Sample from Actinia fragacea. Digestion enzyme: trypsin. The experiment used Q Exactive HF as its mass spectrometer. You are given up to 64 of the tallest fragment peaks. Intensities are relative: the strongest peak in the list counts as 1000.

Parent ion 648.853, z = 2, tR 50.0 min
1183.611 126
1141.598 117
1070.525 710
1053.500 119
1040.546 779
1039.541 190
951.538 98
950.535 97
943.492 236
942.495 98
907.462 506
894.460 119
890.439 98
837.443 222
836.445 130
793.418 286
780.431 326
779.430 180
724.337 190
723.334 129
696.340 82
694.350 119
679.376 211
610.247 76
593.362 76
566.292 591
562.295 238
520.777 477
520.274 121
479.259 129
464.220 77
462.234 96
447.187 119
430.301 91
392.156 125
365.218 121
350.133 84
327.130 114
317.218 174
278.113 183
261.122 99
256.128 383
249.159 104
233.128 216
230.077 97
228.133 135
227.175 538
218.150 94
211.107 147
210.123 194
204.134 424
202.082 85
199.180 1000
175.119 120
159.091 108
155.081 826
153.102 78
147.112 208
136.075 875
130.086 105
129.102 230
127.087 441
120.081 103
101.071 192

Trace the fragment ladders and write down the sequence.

Precursor m/z 648.853, charge 2+, neutral mass 1295.691 Da.

The y series goes from the C-terminus, and its starting value is water plus a proton (19.018):
y1 147.112: +128.094 = K
y2 218.150: +71.038 = A
y3 365.218: +147.068 = F
y4 479.259: +114.041 = N
y5 566.292: +87.033 = S
y6 679.376: +113.084 = L/I
y7 793.418: +114.042 = N
y8 907.462: +114.044 = N
y9 1070.525: +163.063 = Y
y10 1183.611: +113.086 = L/I
Remaining mass between the last y ion and MH+: 113.09 = L/I

Matched peptide: ILYNNISNFAK. Calculated mass: 1295.687 Da. The masses do not tell L from I, so that choice is not read from the ladders.

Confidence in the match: 99%
Fragment annotation:
- 147.112: y1 +K
- 218.150: y2 +A
- 365.218: y3 +F
- 479.259: y4 +N
- 566.292: y5 +S
- 679.376: y6 +I
- 793.418: y7 +N
- 907.462: y8 +N
- 1070.525: y9 +Y
- 1183.611: y10 +L
- 227.175: b2 +IL
- 129.102: y1-H2O
- 130.086: y1-NH3
- 462.234: y4-NH3
- 890.439: y8-NH3
- 1053.500: y9-NH3
- 199.180: a2
- 392.156: internal YNN
- 120.081: F immonium
- 136.075: Y immonium